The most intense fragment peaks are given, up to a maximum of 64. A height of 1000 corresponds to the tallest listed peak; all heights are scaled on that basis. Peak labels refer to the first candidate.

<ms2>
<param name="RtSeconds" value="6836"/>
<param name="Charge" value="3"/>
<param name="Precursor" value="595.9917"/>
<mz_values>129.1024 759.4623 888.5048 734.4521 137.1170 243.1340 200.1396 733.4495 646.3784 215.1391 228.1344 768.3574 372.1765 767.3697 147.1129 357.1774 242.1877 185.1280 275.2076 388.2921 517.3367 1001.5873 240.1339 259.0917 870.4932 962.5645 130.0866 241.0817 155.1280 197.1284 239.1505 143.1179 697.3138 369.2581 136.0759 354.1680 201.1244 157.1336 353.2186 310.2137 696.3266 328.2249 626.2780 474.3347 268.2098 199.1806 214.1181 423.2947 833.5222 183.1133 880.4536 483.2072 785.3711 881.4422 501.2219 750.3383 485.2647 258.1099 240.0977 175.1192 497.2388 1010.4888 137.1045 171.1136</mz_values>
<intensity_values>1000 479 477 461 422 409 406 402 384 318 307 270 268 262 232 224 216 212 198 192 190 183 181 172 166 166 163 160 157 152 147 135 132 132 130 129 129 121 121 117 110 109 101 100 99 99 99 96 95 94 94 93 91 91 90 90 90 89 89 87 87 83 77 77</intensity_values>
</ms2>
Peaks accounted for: y(1)-H2O = 129.1024 | y(6) = 759.4623 | y(7) = 888.5048 | y(5) = 646.3784 | b(7)-NH3 = 768.3574 | ELE internal = 372.1765 | b(7)-H2O = 767.3697 | y(1) = 147.1129 | y(2) = 275.2076 | y(3) = 388.2921 | y(4) = 517.3367 | y(8) = 1001.5873 | b(2)-NH3 = 240.1339 | y(7)-H2O = 870.4932 | y(1)-NH3 = 130.0866 | b(2)-H2O = 239.1505 | b(6)-NH3 = 697.3138 | ELE-H2O internal = 354.1680 | b(6)-H2O = 696.3266 | b(5)-NH3 = 626.2780 | b(8)-H2O = 880.4536 | b(8)-NH3 = 881.4422 | ELEE internal = 501.2219 | LELE internal = 485.2647 | b(4)-NH3 = 497.2388 | b(9)-NH3 = 1010.4888
Assignment: QKQ[+0.9840]QEAALELEELKK
Reliability: 50%
Other contenders: QKQQ[+0.9840]EAALELEELKK, 45%
Protein match: Caldesmon (CALD1, Q05682)

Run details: Sample organism: Homo sapiens. Sample details: material: eutopic endometrial stromal cells; method: SILAC spike-in standard, Q Exactive LC-MS/MS. The enzyme used for digestion was trypsin. Fragmented by HCD.